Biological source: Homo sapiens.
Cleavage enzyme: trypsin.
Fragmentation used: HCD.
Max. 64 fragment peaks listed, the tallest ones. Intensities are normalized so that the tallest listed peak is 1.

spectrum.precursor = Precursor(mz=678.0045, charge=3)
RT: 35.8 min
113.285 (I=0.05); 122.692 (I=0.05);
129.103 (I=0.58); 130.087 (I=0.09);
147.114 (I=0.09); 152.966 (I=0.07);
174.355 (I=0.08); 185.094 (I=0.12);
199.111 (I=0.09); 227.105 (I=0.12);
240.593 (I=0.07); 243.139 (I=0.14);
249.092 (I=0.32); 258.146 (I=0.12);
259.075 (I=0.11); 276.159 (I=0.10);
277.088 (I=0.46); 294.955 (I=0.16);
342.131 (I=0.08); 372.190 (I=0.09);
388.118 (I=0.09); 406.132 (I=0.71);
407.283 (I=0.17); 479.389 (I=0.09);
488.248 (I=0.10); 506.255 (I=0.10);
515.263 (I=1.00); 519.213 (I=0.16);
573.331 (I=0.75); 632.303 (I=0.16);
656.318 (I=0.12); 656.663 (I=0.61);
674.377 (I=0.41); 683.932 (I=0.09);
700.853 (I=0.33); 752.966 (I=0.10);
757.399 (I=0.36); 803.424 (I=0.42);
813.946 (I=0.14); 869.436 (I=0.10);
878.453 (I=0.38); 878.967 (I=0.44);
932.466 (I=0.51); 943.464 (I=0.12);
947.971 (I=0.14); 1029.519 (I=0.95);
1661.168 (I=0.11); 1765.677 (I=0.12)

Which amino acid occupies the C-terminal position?
Lysine, written K.

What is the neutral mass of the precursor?
Using (m/z − 1.00728) × 3, the mass is 2030.992 Da.

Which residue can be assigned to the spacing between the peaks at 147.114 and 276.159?
The gap is 129.045, which matches glutamate (E), residue mass 129.043.

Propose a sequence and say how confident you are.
{"M[Oxidation]EELIKNEPEETPSIEK": 0.99}

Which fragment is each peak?
147.114 y_1+, 276.159 y_2+, 573.331 y_5+, 674.377 y_6+, 803.424 y_7+, 932.466 y_8+, 1029.519 y_9+, 515.263 y_9++, 700.853 y_12++, 757.399 y_13++, 813.946 y_14++, 878.453 y_15++, 277.088 b_2+, 406.132 b_3+, 519.213 b_4+, 632.303 b_5+, 129.103 y_1-H2O+, 130.087 y_1-NH3+, 258.146 y_2-H2O+, 506.255 y_9-H2O++, 259.075 b_2-H2O+, 342.131 b_3-CH4SO+, 388.118 b_3-H2O+, 372.190 b_6-NH3++, 249.092 a_2+, 185.094 int(PS), 199.111 int(TP), 227.105 int(EP), 243.139 int(EL)